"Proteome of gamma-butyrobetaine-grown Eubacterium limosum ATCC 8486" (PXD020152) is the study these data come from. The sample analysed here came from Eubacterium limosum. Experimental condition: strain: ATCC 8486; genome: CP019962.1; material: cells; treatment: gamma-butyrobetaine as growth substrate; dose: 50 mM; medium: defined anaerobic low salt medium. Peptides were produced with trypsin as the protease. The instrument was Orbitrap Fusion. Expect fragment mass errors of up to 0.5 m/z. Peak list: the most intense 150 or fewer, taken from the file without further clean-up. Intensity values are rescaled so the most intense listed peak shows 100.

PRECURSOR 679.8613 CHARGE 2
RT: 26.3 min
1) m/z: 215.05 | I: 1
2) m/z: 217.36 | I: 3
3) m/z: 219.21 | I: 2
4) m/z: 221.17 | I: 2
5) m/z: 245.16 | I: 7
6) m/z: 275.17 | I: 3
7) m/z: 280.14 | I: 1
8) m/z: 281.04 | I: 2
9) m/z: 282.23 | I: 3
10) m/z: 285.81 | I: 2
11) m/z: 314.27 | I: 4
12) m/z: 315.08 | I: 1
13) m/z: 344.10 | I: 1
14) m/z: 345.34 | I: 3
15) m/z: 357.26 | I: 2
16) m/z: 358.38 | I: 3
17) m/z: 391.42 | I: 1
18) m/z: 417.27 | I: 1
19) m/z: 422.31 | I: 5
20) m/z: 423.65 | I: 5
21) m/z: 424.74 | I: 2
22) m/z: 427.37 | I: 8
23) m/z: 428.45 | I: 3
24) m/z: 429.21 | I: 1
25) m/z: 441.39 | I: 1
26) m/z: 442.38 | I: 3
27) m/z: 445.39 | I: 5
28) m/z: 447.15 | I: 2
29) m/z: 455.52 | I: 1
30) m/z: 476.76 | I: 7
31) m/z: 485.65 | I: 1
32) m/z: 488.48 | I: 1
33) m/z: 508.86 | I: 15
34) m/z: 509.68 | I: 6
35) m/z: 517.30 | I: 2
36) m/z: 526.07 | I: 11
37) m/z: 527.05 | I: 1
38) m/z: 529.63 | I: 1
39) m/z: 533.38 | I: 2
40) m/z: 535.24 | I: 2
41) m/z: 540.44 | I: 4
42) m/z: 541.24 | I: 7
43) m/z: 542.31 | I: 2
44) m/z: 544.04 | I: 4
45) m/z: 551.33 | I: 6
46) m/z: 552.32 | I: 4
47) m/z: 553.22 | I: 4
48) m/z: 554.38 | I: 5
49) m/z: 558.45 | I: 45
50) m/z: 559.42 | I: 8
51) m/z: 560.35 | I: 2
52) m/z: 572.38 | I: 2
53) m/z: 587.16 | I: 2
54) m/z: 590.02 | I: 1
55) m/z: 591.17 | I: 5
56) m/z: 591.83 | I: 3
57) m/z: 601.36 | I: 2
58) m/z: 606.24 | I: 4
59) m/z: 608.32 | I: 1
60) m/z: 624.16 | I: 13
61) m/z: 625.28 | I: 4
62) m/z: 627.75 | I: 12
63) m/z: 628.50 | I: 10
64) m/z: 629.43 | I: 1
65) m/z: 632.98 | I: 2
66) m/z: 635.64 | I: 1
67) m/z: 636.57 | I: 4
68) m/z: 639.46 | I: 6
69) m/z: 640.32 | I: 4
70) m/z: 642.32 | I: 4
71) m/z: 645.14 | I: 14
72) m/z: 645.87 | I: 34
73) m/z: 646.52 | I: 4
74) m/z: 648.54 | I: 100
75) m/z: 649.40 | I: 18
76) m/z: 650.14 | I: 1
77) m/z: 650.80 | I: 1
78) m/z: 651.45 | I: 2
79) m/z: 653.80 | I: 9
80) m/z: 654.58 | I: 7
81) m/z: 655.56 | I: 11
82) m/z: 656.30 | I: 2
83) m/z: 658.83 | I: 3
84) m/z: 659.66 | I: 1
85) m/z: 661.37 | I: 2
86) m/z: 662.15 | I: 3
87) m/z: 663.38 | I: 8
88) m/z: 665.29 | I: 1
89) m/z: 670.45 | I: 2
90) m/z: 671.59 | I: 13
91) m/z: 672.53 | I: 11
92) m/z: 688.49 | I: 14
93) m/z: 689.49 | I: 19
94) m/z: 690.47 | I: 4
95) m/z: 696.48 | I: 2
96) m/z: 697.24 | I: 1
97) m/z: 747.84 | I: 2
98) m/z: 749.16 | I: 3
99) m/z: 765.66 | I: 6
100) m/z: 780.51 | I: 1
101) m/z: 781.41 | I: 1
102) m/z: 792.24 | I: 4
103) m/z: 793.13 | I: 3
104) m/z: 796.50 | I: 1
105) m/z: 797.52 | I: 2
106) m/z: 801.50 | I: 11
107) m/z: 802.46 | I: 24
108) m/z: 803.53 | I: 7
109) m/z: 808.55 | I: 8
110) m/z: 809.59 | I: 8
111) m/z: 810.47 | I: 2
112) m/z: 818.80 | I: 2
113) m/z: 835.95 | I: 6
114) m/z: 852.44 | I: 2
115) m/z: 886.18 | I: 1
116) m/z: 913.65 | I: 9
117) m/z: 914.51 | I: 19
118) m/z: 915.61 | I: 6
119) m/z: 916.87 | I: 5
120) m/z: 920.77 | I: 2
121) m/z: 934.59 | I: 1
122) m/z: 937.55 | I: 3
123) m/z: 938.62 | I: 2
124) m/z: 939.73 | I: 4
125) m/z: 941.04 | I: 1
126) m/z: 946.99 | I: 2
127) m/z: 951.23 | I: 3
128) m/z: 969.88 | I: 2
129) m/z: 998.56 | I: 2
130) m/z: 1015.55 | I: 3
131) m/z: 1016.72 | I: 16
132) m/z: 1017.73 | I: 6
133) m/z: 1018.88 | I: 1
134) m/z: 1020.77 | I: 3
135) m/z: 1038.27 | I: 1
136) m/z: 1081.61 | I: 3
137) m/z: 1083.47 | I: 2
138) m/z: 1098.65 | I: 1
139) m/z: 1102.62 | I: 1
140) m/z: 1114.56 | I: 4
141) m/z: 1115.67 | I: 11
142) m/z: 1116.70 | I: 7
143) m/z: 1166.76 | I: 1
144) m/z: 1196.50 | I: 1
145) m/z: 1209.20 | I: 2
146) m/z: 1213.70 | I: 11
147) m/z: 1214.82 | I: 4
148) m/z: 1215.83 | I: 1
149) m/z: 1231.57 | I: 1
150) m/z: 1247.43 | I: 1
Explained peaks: 275.17 is y2; 422.31 is y3; 551.33 is y4; 688.49 is y5; 801.50 is y6; 914.51 is y7; 1015.55 is y8; 245.16 is b2; 445.39 is b4; 558.45 is b5; 808.55 is b7; 937.55 is b8; 533.38 is y4-H2O; 998.56 is y8-NH3; 427.37 is b4-H2O; 540.44 is b5-H2O; 217.36 is a2; 428.45 is b4-H2O 13C; 559.42 is b5 13C; 915.61 is y7 13C; 938.62 is b8 13C
Possible peptides:
- IMVTLLHEM[+15.9949]QK [0.99]
Elemental formula: C59H103N15O17S2; Mass error: -1.3 ppm; Intensity explained: 20%; Bonds covered: 8 of 10; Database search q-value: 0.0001; Source protein: Acetyl-CoA acetyltransferase (B2M23_01195, A0AAC9QRC8); Protein positions: 358-368; Taxon: Eubacterium limosum; Neutral mass: 1357.708 Da